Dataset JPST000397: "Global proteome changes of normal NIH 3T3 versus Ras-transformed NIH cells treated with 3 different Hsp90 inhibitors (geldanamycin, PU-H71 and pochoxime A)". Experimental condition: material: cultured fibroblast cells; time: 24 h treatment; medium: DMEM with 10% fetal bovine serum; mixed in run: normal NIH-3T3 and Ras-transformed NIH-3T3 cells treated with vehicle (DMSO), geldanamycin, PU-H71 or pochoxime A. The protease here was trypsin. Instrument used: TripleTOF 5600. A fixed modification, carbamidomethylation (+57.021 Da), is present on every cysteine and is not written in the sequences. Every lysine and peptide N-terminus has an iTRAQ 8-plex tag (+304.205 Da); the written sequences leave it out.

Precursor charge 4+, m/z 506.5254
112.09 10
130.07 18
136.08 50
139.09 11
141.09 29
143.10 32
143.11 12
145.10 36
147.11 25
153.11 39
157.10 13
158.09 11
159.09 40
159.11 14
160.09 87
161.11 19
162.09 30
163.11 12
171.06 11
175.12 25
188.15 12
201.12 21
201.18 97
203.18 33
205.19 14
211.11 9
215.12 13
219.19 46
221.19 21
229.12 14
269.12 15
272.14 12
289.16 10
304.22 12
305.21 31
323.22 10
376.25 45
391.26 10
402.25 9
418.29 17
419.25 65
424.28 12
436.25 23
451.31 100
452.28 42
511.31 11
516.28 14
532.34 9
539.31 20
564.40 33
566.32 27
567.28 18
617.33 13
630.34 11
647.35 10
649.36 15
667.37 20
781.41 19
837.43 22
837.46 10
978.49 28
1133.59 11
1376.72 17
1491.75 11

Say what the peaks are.
175.12 y1+, 289.16 y2+, 402.25 y3+, 516.28 y4+, 617.33 y5+, 978.49 y8+, 1376.72 y11+, 1491.75 y12+, 419.25 b1+, 532.34 b2+, 158.09 y1-NH3+, 272.14 y2-NH3+, 630.34 b3-NH3+, 391.26 a1+, 112.09 imm. R-NH3, 136.08 imm. Y, 305.21 whole tag

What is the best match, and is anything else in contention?
* NLDIERPTYTNLNR: very high, 99%

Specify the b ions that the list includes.
b1 and b2.

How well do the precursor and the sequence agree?
The m/z calculates to 506.5273, so the error is -3.8 ppm.

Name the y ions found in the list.
y1, y2, y3, y4, y5, y8, y11 and y12.

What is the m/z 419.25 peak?
The peak at m/z 419.25 is assigned to b1+, which represents the first residue (N), charge 1+.